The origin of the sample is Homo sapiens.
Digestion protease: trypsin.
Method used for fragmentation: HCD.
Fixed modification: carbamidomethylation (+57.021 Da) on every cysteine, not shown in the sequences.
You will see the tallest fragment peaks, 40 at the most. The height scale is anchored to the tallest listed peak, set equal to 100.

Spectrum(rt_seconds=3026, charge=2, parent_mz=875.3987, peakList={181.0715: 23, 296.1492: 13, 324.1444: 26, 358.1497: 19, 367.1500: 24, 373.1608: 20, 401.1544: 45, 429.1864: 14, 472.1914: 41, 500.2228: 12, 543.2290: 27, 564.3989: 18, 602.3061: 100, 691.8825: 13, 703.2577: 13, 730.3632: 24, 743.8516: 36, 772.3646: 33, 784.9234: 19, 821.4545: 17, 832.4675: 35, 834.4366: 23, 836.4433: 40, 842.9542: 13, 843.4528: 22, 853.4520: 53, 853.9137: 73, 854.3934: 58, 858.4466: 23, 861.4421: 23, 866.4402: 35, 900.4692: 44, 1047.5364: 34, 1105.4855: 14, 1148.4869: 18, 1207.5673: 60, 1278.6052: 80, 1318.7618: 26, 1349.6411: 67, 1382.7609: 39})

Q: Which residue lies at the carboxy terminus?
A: The residue is arginine (R).

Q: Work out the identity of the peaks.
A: y5 at 602.3061 | y6 +Q at 730.3632 | y7 +L at 843.4528 | y8 +G at 900.4692 | y9 +F at 1047.5364 | y10 +C at 1207.5673 | y11 +A at 1278.6052 | y12 +A at 1349.6411 | y13++ +H at 743.8516 | y14++ +G at 772.3646 | b3 +[Carbamyl]-YGH at 401.1544 | b4 +A at 472.1914 | b5 +A at 543.2290 | b6 +C at 703.2577 | b10 at 1148.4869 | a3 at 373.1608

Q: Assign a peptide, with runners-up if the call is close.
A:
1. [Carbamyl]-YGHAACFGLQPGCLR, 0.99

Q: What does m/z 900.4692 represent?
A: Assignment for m/z 900.4692: y8, i.e. the last 8 residues (GLQPGCLR), charge 1+.

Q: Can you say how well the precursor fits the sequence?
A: The m/z calculates to 875.4010, so the error is -2.7 ppm.

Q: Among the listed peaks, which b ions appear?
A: b3, b4, b5, b6 and b10.

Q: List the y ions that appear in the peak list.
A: y5, y6, y7, y8, y9, y10, y11, y12, y13 and y14.